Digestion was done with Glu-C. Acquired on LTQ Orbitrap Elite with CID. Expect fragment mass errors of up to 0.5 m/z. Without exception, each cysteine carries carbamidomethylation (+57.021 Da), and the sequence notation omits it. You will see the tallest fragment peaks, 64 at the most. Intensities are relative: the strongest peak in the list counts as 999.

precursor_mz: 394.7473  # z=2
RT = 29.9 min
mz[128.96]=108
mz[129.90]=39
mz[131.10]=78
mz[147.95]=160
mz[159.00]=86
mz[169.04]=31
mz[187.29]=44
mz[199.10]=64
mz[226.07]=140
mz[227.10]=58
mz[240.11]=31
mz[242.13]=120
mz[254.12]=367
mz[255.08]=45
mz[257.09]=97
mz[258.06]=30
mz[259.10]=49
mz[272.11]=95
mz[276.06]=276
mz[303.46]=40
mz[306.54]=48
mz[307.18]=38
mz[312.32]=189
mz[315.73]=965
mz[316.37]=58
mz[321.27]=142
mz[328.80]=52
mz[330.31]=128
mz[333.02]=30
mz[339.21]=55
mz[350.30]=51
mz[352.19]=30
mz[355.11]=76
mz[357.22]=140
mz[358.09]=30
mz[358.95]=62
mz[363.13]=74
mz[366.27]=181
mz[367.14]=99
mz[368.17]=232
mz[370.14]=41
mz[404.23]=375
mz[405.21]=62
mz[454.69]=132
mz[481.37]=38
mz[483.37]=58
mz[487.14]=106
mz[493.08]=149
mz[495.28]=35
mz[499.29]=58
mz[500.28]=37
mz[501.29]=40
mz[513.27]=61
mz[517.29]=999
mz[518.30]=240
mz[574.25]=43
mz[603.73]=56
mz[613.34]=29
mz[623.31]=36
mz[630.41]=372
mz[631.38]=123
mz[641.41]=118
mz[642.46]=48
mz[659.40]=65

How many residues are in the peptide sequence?
Residues: 7.

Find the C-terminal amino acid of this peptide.
E, that is, glutamate.

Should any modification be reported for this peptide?
Modifications to report: none.

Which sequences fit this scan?
GTIIKKE
Confidence in the match: secure

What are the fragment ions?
{"y4+": 517.29, "y5++": 315.73, "y3+": 404.23, "y5+": 630.41, "b3-H2O+": 254.12, "y2+": 276.06, "y4+ isotope": 518.30, "y6++": 366.27, "y1+": 147.95, "b6++": 321.27, "a4+ or y6-H2O++": 357.22, "y5+ isotope": 631.38, "b6+": 641.41, "b5++": 257.09, "b3+": 272.11, "b2+": 159.00, "a2+": 131.10, "y3+ isotope": 405.21, "b5+": 513.27, "y4-H2O+": 499.29, "b6+ isotope": 642.46, "b6-H2O+": 623.31, "b5-H2O+": 495.28}

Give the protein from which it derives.
Uncharacterized protein C458.02c (SPAC458.02c, Q9P3W6), residues 334 to 340.